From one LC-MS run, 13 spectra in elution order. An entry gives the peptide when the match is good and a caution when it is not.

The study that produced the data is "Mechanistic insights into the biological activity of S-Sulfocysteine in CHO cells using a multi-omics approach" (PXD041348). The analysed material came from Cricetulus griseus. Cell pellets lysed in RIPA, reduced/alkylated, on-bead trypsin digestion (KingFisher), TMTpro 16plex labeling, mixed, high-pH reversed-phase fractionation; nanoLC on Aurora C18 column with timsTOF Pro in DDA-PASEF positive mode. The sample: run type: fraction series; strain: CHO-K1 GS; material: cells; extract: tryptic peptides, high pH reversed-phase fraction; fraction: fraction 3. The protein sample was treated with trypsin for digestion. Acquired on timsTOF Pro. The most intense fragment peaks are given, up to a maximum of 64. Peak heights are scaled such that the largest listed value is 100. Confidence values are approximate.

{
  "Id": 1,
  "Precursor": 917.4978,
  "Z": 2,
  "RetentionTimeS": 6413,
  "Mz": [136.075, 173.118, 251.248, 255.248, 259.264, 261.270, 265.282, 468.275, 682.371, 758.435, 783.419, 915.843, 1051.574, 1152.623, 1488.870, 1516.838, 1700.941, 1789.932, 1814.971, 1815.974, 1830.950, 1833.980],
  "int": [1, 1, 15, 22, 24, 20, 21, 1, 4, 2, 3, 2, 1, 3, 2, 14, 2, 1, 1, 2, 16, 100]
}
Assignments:
m/z 1051.574: y7
m/z 1152.623: y8
m/z 468.275: b1
m/z 682.371: b3
m/z 783.419: b4
m/z 1516.838: b8
m/z 1700.941: b10
m/z 1488.870: a8
m/z 1833.980: precursor
m/z 136.075: Imm-Y
Candidate: (+304.21)-YVDTPFGK(+304.21)PSD
Conf.: fairly confident
Also possible: -
Elemental formula: C72[13C]14H130N14[15N]4O25
Share of listed intensity explained: 51%
Protein's organism: Cricetulus griseus
Order not shown by the fragments: V2-D3, P5-K8, P9-S10

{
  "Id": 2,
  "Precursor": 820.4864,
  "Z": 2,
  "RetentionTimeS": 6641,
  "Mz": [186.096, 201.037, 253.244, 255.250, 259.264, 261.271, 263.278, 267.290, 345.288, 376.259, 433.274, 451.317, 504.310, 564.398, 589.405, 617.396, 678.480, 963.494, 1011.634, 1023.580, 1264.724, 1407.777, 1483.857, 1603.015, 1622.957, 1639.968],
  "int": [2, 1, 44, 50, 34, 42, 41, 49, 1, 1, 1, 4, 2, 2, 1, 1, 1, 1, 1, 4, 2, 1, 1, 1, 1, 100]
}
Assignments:
m/z 451.317: y1
m/z 564.398: y2
m/z 1023.580: y6
m/z 1264.724: y9
m/z 376.259: b1
m/z 433.274: b2
m/z 504.310: b3
m/z 617.396: b4
m/z 963.494: b7
m/z 1639.968: precursor
Candidate: (+304.21)-AGAIGC(+57.02)ELLK(+304.21)
Conf.: fairly confident
Also possible: -
Elemental formula: C60[13C]14H128N14[15N]4O20S
Share of listed intensity explained: 30%
Protein's organism: Cricetulus griseus
Order not shown by the fragments: G5-E7

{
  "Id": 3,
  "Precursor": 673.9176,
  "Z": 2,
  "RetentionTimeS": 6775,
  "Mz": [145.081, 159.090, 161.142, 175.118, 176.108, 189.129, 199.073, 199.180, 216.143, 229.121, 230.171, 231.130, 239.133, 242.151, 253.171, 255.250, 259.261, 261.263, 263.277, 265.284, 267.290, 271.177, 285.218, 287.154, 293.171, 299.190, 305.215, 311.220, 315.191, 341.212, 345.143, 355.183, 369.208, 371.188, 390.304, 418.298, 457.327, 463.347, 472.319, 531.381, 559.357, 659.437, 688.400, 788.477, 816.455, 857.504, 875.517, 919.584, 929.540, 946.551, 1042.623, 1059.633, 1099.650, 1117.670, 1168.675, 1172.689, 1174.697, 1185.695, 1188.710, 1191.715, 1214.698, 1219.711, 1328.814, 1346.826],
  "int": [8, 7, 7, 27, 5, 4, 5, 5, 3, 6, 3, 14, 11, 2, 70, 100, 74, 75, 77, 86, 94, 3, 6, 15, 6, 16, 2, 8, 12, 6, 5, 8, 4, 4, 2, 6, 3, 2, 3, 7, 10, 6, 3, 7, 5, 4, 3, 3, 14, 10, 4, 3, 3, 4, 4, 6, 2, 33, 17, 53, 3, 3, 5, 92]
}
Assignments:
m/z 175.118: y1
m/z 472.319: y4
m/z 559.357: y5
m/z 688.400: y6
m/z 816.455: y7
m/z 929.540: y8
m/z 418.298: b1
m/z 531.381: b2
m/z 659.437: b3
m/z 788.477: b4
m/z 875.517: b5
m/z 946.551: b6
m/z 1059.633: b7
m/z 271.177: y2-NH3
m/z 857.504: b5-H2O
m/z 1042.623: b7-NH3
m/z 390.304: a1
m/z 1346.826: precursor
m/z 305.215: cleaved tag
Candidate: (+304.21)-LLQESALIR
Conf.: fairly confident
Also possible: -
Elemental formula: C54[13C]7H108N14[15N]2O17
Share of listed intensity explained: 19%
Order not shown by the fragments: none

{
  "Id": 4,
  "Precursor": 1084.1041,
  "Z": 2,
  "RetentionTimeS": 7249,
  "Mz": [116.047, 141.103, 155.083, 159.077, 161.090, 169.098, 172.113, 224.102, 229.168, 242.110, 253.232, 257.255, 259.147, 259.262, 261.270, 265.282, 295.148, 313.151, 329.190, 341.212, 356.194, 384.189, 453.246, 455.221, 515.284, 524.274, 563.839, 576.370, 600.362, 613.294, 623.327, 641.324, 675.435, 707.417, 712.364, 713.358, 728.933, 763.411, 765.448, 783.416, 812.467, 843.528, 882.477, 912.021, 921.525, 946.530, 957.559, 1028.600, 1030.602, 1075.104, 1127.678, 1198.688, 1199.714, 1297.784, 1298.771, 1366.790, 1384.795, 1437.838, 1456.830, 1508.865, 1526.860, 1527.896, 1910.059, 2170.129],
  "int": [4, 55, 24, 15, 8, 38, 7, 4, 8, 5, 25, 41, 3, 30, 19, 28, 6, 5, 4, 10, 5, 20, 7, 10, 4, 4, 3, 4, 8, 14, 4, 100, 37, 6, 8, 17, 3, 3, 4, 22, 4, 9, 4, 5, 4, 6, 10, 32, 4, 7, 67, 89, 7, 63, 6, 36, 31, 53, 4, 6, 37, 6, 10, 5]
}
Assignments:
m/z 161.090: y2
m/z 641.324: y8
m/z 712.364: y9
m/z 576.370: b3
m/z 675.435: b4
m/z 843.528: b6
m/z 957.559: b8
m/z 1028.600: b9
m/z 1127.678: b10
m/z 1198.688: b11
m/z 1297.784: b12
m/z 1384.795: b13
m/z 1526.860: b15
m/z 1910.059: b20
m/z 623.327: y8-H2O
m/z 1366.790: b13-H2O
m/z 1437.838: b14-H2O
m/z 1508.865: b15-H2O
m/z 1075.104: precursor-H2O++
m/z 141.103: int. PA-CO
m/z 159.077: int. AS
m/z 169.098: int. PA
m/z 313.151: int. APGS
m/z 384.189: int. PGSAA
m/z 453.246: int. PAGGAV
Candidate: (+304.21)-LASVPAGGAVAVSAAPGSAAPAA
Conf.: confident
Also possible: -
Elemental formula: C89[13C]7H160N24[15N]2O30
Share of listed intensity explained: 67%
Protein's organism: Cricetulus griseus
Order not shown by the fragments: L1-S3, P5-A6, P16-A20

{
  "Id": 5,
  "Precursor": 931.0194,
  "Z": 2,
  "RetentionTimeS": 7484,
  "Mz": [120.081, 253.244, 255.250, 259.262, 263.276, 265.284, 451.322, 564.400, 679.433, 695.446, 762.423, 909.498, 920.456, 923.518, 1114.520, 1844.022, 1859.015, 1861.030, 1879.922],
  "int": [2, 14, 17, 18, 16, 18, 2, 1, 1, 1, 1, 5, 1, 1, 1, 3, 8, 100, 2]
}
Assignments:
m/z 451.322: y1
m/z 564.400: y2
m/z 695.446: y3
m/z 920.456: b6
m/z 1861.030: precursor
m/z 120.081: Imm-F
Candidate: (+304.21)-GEVTNDFVMLK(+304.21)
Conf.: fairly confident
Also possible: -
Elemental formula: C71[13C]14H139N15[15N]4O24S
Share of listed intensity explained: 50%
Protein's organism: Cricetulus griseus
Order not shown by the fragments: G1-D6, F7-V8

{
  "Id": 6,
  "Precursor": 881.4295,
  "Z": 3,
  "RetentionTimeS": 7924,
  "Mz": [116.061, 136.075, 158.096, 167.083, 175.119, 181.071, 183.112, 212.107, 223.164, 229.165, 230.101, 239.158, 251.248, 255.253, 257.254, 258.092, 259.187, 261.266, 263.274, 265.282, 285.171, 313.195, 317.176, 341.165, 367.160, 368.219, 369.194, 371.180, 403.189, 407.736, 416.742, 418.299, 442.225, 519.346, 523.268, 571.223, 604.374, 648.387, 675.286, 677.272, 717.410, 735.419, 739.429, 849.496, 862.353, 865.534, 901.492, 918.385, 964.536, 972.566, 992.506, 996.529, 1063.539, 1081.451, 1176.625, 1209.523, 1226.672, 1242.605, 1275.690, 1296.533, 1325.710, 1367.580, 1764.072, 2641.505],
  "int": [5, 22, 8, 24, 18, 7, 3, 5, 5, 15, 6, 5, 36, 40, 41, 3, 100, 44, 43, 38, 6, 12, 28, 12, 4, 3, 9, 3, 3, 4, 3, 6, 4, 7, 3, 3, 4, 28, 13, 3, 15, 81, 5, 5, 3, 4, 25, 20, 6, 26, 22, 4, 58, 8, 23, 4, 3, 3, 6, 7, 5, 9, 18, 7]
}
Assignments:
m/z 175.119: y1
m/z 675.286: y6
m/z 918.385: y8
m/z 1081.451: y9
m/z 1209.523: y10
m/z 1296.533: y11
m/z 1367.580: y12
m/z 418.299: b1
m/z 519.346: b2
m/z 648.387: b3
m/z 735.419: b4
m/z 992.506: b6
m/z 1063.539: b7
m/z 1176.625: b8
m/z 1275.690: b9
m/z 571.223: y5-NH3
m/z 717.410: b4-H2O
m/z 136.075: Imm-Y
Candidate: (+304.21)-LTESPC(+57.02)ALVASQYGWSGNME(-18.01)R
Conf.: leaning
Also possible: (+304.21)-LTESPC(+57.02)ALVASQYGWS(-18.01)GNMER, doubtful
Protein's organism: Cricetulus griseus

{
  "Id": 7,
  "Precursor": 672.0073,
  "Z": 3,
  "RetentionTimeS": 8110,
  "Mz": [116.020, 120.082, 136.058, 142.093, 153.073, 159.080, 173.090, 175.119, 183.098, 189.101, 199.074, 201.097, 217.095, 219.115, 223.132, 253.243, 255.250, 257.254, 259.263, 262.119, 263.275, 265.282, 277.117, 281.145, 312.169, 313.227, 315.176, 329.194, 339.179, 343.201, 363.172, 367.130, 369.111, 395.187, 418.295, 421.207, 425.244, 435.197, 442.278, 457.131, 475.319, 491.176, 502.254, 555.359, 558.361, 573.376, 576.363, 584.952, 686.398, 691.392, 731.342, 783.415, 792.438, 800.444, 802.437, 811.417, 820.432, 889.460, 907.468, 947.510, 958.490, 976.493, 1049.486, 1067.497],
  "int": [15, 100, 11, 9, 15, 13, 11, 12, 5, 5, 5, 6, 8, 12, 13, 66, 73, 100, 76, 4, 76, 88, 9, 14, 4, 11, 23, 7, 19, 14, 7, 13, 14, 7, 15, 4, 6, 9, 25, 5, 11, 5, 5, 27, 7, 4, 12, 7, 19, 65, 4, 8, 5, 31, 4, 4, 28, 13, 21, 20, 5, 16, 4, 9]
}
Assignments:
m/z 175.119: y1
m/z 329.194: y3
m/z 442.278: y4
m/z 555.359: y5
m/z 686.398: y6
m/z 800.444: y7
m/z 947.510: y8
m/z 418.295: b1
m/z 475.319: b2
m/z 576.363: b3
m/z 691.392: b4
m/z 820.432: b5
m/z 907.468: b6
m/z 1067.497: b7
m/z 312.169: y3-NH3
m/z 425.244: y4-NH3
m/z 783.415: y7-NH3
m/z 558.361: b3-H2O
m/z 889.460: b6-H2O
m/z 1049.486: b7-H2O
m/z 792.438: a5
m/z 120.082: Imm-F
Candidate: (+304.21)-LGTDESC(+57.02)FNMILAT(-18.01)R
Conf.: fairly confident
Also possible: -
Elemental formula: C80[13C]7H141N21[15N]2O27S2
Share of listed intensity explained: 35%
Order not shown by the fragments: A13-T14

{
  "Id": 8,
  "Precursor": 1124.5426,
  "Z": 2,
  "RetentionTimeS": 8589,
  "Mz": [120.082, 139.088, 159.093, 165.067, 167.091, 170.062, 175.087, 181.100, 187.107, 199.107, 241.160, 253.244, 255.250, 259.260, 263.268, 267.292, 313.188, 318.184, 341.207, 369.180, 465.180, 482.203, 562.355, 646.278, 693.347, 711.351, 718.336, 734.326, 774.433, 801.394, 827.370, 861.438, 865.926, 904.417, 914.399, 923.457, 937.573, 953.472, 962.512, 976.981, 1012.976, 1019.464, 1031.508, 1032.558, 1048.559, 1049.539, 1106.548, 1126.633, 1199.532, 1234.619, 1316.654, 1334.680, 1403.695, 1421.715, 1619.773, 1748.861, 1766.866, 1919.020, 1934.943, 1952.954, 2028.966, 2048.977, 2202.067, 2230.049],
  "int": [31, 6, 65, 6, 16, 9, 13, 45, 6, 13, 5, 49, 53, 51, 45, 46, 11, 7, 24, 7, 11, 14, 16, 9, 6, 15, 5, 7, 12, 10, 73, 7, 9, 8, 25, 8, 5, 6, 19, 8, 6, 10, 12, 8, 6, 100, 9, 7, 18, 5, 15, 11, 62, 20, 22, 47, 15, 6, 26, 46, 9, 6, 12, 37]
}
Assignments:
m/z 482.203: y3
m/z 827.370: y6
m/z 914.399: y7
m/z 1199.532: y10
m/z 562.355: b3
m/z 774.433: b5
m/z 962.512: b7
m/z 1049.539: b8
m/z 1334.680: b11
m/z 1421.715: b12
m/z 1766.866: b15
m/z 1952.954: b16
m/z 465.180: y3-NH3
m/z 1316.654: b11-H2O
m/z 1403.695: b12-H2O
m/z 1748.861: b15-H2O
m/z 1934.943: b16-H2O
m/z 2048.977: b17-H2O
m/z 199.107: int. PT
m/z 120.082: Imm-F
m/z 159.093: Imm-W
Candidate: (+304.21)-LGSPDSTSPSTSPTFWNY
Conf.: fairly confident
Also possible: -
Elemental formula: C95[13C]7H147N21[15N]2O34
Share of listed intensity explained: 50%
Order not shown by the fragments: L1-S3, P4-D5, S6-T7, P9-T11, P13-F15, N17-Y18

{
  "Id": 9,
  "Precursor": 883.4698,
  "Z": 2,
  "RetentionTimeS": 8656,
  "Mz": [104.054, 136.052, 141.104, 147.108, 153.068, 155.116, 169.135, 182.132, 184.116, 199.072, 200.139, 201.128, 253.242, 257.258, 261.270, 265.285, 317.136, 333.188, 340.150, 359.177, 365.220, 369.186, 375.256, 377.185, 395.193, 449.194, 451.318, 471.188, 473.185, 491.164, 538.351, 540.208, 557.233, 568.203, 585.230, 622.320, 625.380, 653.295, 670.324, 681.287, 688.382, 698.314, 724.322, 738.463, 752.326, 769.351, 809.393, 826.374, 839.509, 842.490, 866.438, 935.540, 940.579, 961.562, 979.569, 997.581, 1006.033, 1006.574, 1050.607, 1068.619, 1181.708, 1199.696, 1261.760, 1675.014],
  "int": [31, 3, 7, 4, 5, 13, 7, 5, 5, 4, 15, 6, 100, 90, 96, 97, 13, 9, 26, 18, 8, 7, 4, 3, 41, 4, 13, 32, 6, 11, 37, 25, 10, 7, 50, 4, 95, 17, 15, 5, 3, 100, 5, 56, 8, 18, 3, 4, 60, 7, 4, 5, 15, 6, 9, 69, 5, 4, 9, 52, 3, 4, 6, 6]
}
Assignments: none made
Candidate: not identified

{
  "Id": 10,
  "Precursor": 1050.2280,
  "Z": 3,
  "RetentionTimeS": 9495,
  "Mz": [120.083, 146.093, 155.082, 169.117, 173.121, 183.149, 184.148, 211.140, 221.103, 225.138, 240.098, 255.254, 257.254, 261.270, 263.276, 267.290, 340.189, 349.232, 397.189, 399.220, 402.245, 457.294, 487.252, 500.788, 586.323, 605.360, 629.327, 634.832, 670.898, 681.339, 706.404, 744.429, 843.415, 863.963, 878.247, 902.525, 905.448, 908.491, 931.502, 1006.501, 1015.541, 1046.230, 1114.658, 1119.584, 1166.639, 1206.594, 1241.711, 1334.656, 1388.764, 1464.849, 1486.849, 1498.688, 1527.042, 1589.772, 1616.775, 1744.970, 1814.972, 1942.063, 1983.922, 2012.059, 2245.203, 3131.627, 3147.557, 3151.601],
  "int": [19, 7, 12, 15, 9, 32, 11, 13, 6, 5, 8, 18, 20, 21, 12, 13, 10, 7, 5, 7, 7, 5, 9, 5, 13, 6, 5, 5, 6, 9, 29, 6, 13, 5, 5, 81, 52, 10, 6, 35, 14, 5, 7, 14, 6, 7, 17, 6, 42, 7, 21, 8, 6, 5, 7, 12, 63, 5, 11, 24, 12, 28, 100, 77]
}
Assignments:
m/z 402.245: y3
m/z 905.448: y7
m/z 1006.501: y8
m/z 1119.584: y9
m/z 1206.594: y10
m/z 1334.656: y11
m/z 605.360: b3
m/z 706.404: b4
m/z 902.525: b6
m/z 1241.711: b9
m/z 1388.764: b10
m/z 1814.972: b14
m/z 2012.059: b16-H2O
m/z 340.189: int. PLE
m/z 399.220: int. SLTP
m/z 487.252: int. PLEF
m/z 586.323: int. PLEFV
m/z 120.083: Imm-F
Candidate: (+304.21)-TQATPVPLEFVQQAQSLTPQDYNLR
Conf.: fairly confident
Also possible: -
Elemental formula: C134[13C]7H223N35[15N]2O44
Share of listed intensity explained: 41%
Order not shown by the fragments: T1-A3, P5-V6, P7-E9, V11-A14, P19-Y22, N23-R25

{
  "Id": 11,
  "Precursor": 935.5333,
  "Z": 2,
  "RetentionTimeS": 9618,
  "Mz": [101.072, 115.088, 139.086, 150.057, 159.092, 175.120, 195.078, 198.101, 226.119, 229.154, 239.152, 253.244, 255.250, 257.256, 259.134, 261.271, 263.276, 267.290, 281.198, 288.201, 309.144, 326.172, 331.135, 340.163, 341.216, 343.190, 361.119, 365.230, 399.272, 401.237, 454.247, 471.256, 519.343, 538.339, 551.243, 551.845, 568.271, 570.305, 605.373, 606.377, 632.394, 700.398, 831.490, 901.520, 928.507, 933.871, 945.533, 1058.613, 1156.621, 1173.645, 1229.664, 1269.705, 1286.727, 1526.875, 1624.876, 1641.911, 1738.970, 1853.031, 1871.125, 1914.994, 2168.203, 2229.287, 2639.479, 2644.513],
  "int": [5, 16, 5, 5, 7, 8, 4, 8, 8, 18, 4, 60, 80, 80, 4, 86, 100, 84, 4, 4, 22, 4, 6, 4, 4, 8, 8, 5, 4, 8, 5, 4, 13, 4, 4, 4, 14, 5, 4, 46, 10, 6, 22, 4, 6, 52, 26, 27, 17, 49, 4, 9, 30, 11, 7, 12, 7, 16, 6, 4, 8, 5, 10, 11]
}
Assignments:
m/z 229.154: y2
m/z 471.256: y4
m/z 519.343: b2
m/z 606.377: b3
m/z 831.490: b5
m/z 945.533: b6
m/z 1058.613: b7
m/z 1173.645: b8
m/z 1286.727: b9
m/z 1641.911: b12
m/z 1738.970: b13
m/z 326.172: y3-NH3
m/z 928.507: b6-NH3
m/z 1156.621: b8-NH3
m/z 1269.705: b9-NH3
m/z 1624.876: b12-NH3
m/z 340.163: int. PQN
m/z 568.271: int. PQNID
m/z 101.072: Imm-Q
Candidate: (+304.21)-TISPQNIDILQNPL
Conf.: confident
Also possible: -
Elemental formula: C77[13C]7H141N19[15N]2O26
Share of listed intensity explained: 28%
Protein's organism: Cricetulus griseus
Order not shown by the fragments: T1-I2, P4-Q5, Q11-N12

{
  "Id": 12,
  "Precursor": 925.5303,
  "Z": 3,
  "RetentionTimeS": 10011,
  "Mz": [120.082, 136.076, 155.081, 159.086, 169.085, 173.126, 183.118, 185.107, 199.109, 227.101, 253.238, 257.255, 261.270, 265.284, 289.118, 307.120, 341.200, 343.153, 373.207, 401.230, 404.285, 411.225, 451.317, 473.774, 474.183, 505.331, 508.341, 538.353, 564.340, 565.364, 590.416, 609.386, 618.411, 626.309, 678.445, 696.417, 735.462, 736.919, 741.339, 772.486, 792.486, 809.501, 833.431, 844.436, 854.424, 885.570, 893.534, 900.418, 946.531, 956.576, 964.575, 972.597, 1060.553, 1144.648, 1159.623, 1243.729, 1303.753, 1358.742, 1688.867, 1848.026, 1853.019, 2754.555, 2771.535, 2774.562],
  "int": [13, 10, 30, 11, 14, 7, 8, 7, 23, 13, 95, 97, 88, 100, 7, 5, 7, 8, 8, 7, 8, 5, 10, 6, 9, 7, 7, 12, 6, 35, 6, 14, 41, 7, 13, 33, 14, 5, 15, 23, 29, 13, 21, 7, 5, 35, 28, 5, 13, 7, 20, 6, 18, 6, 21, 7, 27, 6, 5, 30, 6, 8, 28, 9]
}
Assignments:
m/z 451.317: y1
m/z 508.341: y2
m/z 565.364: y3
m/z 678.445: y4
m/z 735.462: y5
m/z 792.486: y6
m/z 893.534: y7
m/z 964.575: y8
m/z 1303.753: y11
m/z 404.285: b1
m/z 505.331: b2
m/z 618.411: b3
m/z 772.486: b5
m/z 885.570: b6
m/z 972.597: b7
m/z 1144.648: b9
m/z 1243.729: b10
m/z 1358.742: b11
m/z 590.416: a3
m/z 2774.562: precursor
m/z 411.225: int. PEIA
Candidate: (+304.21)-VTLPGISGDVDLPEIATGGLGGK(+304.21)
Conf.: confident
Also possible: -
Elemental formula: C111[13C]14H210N26[15N]4O39
Share of listed intensity explained: 29%
Order not shown by the fragments: P4-G5, G8-D9, P13-I15

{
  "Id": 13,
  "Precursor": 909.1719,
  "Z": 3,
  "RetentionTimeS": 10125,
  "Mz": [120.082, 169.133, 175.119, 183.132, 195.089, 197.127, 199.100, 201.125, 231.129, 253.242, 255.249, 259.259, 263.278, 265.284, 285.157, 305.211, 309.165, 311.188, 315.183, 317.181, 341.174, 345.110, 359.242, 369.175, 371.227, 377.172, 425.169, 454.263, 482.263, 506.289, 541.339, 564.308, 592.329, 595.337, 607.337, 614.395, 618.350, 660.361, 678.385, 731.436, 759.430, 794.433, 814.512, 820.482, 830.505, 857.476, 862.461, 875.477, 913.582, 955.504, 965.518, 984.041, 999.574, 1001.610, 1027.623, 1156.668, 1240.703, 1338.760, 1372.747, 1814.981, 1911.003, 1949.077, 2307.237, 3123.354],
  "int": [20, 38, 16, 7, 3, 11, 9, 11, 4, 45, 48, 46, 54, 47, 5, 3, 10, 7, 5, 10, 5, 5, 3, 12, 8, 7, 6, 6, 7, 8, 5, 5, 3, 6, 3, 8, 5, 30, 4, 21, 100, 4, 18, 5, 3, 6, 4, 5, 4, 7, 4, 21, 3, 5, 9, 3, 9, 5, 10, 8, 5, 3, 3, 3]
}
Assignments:
m/z 175.119: y1
m/z 359.242: y3
m/z 614.395: y6
m/z 814.512: y8
m/z 913.582: y9
m/z 1027.623: y10
m/z 1156.668: y11
m/z 1372.747: y13
m/z 984.041: y19++
m/z 2307.237: y23
m/z 506.289: b3
m/z 660.361: b5
m/z 759.430: b6
m/z 1949.077: y19-H2O
m/z 731.436: a6
m/z 369.175: int. PVN(+0.98)G
m/z 371.227: int. GLIS
m/z 482.263: int. PVN(+0.98)GL
Candidate: (+304.21)-GGSPGVPVN(+0.98)GLISEENVSLLAAALR
Conf.: leaning
Also possible: -